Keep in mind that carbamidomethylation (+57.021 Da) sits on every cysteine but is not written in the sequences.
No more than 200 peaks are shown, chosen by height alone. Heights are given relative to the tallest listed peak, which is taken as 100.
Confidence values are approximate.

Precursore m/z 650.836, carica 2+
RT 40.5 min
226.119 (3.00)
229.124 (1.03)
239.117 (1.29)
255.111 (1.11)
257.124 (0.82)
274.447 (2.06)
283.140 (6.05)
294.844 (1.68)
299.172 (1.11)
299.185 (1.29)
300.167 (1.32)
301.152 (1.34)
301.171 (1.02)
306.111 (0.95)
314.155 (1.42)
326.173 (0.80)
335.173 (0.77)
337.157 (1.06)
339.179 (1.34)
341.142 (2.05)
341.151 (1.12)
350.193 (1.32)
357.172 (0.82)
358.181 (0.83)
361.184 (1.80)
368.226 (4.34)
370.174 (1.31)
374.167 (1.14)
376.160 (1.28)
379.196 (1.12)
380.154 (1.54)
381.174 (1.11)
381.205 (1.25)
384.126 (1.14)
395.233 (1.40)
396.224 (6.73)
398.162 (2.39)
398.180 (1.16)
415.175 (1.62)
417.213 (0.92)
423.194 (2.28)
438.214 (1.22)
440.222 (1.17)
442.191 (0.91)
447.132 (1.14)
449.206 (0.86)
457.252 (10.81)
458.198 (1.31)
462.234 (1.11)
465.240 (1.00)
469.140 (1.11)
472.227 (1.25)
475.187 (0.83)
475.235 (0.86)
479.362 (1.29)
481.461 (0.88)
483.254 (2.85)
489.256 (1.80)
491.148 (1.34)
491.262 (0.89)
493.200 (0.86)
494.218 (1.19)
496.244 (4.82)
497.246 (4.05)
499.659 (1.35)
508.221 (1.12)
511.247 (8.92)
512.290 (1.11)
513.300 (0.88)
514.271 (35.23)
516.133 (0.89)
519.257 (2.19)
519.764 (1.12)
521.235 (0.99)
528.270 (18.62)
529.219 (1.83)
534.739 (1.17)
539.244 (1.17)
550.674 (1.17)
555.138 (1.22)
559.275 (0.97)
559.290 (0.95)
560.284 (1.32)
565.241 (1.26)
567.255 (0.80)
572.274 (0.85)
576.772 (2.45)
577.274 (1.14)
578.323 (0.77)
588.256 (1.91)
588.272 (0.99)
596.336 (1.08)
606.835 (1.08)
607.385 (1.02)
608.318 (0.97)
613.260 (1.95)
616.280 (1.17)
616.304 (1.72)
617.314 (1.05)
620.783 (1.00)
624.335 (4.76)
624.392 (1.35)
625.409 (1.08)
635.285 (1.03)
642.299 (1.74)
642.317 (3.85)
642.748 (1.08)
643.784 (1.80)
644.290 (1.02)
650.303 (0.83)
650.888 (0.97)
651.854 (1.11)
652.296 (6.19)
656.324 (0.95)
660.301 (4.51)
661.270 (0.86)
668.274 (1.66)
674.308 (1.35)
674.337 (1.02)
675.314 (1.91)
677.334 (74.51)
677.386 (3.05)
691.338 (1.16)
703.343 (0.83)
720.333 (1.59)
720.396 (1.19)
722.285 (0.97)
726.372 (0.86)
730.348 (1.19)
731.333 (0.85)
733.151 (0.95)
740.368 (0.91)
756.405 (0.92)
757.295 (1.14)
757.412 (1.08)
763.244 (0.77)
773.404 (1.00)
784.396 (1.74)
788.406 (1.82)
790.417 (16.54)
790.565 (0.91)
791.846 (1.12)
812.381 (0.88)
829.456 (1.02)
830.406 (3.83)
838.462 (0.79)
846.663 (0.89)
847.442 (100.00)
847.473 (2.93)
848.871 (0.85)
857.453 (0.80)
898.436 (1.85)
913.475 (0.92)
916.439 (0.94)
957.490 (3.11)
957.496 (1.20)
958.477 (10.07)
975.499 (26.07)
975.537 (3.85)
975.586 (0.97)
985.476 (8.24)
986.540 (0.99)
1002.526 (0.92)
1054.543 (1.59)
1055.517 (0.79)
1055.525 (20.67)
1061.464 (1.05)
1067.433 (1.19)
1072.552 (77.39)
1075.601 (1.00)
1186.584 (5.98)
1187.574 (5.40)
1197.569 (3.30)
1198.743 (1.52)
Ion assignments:
- y4, 457.252
- y5 +G, 514.271
- y6 +Y, 677.334
- y7 +L, 790.417
- y8 +G, 847.442
- y9 +Q, 975.499
- y10 +P, 1072.552
- b3 +LDP, 326.173
- b5 +QG, 511.247
- b6 +L, 624.335
- y4-NH3, 440.222
- y6-NH3, 660.301
- y7-NH3, 773.404
- y8-NH3, 830.406
- y9-NH3, 958.477
- y10-NH3, 1055.525
- y10-NH3^2, 528.270
- b5-NH3, 494.218
- a5, 483.254
- a6, 596.336
- prec-NH3^2, 642.317
- internal-PQ, 226.119
- internal-PQG, 283.140
- internal-QGL, 299.172
- internal-DPQ, 341.142
- internal-PQGL, 396.224
- internal-QGLY, 462.234
- internal-PQGLY, 559.290
- internal-PQGLYG, 616.304
Suggested sequence: LDPQGLYGPANR
P(correct): 99%
Elemental formula: C57H89N17O18 | Share of listed intensity explained: 68% | Bond coverage: 7 of 11 | From protein: Complement C5 (C5, A0A674CVF2) | Protein positions: 959-970 | Stretches of unproven order: L1-D2, P9-R12

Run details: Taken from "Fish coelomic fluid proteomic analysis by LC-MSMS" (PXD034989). The study characterises the proteome of rainbow trout coelomic fluid and looks for proteins that explain why salmonid eggs stay viable after ovulation. Coelomic fluid from three salmonid species was compared with ovarian fluid from non-salmonid fishes. Rainbow trout coelomic fluid was also fractionated by gel filtration and anion exchange, and the fractions that preserved egg viability were analysed. Peptides were generated by digestion with trypsin. Instrument used: timsTOF Pro.